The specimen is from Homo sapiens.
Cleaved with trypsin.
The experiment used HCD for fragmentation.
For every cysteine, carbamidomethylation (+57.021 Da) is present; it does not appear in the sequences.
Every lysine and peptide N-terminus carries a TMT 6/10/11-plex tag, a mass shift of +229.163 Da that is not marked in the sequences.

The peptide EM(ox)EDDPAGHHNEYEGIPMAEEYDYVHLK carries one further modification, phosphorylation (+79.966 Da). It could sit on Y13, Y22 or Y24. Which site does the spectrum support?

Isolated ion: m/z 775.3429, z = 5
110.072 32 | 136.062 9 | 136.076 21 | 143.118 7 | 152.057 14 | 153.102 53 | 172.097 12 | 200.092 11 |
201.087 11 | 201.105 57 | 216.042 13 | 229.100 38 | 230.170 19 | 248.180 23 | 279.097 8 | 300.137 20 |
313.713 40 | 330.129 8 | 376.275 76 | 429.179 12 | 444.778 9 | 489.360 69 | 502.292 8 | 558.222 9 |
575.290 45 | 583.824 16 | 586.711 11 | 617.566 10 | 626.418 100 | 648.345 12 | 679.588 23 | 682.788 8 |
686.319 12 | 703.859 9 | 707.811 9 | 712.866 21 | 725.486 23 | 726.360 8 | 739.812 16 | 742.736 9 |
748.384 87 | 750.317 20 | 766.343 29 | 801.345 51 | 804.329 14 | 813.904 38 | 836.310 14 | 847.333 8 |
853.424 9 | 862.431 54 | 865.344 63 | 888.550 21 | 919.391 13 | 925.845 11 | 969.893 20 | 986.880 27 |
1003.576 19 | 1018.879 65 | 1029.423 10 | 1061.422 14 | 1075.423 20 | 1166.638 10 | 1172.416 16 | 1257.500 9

The site that agrees with y(10)^2 at 748.384, y(12)^2 at 862.431 and b(15)^2 at 1018.879 is Y13 and not Y22. y(10)^2 at 748.384, y(12)^2 at 862.431 and b(15)^2 at 1018.879 will fit Y13 but will not fit Y24. It sits on Y13: EM(ox)EDDPAGHHNEY(ph)EGIPMAEEYDYVHLK.

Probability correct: 99%
Marked peaks:
ion	m/z
y(3)	626.418
y(10)^2	748.384
y(1)	376.275
y(2)	489.360
b(15)^2	1018.879
b(5)	865.344
internal PM-CO	201.105
y(12)^2	862.431
b(5)-CH4SO	801.345
y(12)^3	575.290
y(3)^2	313.713
internal PM	229.100
y(11)^2	813.904
H immonium	110.072
b(15)^3	679.588
y(4)	725.486
Y immonium	136.076
y(9)^2	712.866
y(5)	888.550
internal PMA	300.137
b(16)^2	1075.423
b(4)	750.317
cleaved tag	230.170
y(6)	1003.576
b(11)^2	739.812
y(7)^2	583.824
b(12)^2	804.329
Y(ph) immonium	216.042
internal PMAE	429.179
y(8)^2	648.345
b(4)-CH4SO	686.319
b(13)^2	925.845
internal AE	201.087
y(7)	1166.638
b(13)^3	617.566
y(5)^2	444.778
internal PMAEE	558.222
y(9)-H2O^2	703.859
y(12)-H2O^2	853.424
internal AEE	330.129
y(6)^2	502.292
b(10)^2	682.788
b(5)-H2O	847.333
internal YD	279.097